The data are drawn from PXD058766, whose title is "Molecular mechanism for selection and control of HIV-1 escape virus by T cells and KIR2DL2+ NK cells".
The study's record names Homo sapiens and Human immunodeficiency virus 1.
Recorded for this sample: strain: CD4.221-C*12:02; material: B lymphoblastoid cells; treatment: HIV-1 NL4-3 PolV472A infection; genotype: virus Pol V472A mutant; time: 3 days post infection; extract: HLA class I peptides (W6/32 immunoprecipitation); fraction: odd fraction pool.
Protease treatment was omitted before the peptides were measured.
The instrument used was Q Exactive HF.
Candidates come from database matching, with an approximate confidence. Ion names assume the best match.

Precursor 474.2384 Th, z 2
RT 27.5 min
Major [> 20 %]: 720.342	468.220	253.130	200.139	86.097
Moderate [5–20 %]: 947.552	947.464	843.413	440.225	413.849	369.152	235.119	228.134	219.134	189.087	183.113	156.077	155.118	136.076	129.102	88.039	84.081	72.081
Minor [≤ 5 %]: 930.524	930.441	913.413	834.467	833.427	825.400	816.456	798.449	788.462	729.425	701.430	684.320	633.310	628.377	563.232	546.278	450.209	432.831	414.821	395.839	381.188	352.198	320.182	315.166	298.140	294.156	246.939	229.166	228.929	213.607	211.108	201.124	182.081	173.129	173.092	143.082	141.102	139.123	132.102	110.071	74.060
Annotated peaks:
200.139	a2
720.342	y7
86.097	L/I immonium
253.130	y2
228.134	b2
183.113	int(IS-H2O)
156.077	y1
235.119	y2-H2O
72.081	V immonium
369.152	int(SSGH)
947.464	p
110.071	H immonium
633.310	y6
833.427	y8
381.188	int(SGHV)
201.124	int(IS)
173.129	int(IS-CO)
352.198	y3
315.166	b3
546.278	y5
211.108	b2-NH3
298.140	b3-NH3
294.156	int(GHV)
Top candidate: NISSGHVPH
Assignment confidence: near certain
Close rivals: none close
Monoisotopic mass: 946.4621 Da | Precursor error: +0.2 ppm | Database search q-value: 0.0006 | Protein match: Double-stranded RNA-binding protein Staufen homolog 1 (STAU1, O95793) | Taxon: Homo sapiens | Neutral mass: 946.462 Da
Looks chimeric with: KAKNSVTSL [z=2] - y1 132.102, y2 219.134, y3 320.182, b6 628.377, b7 729.425, b8 816.456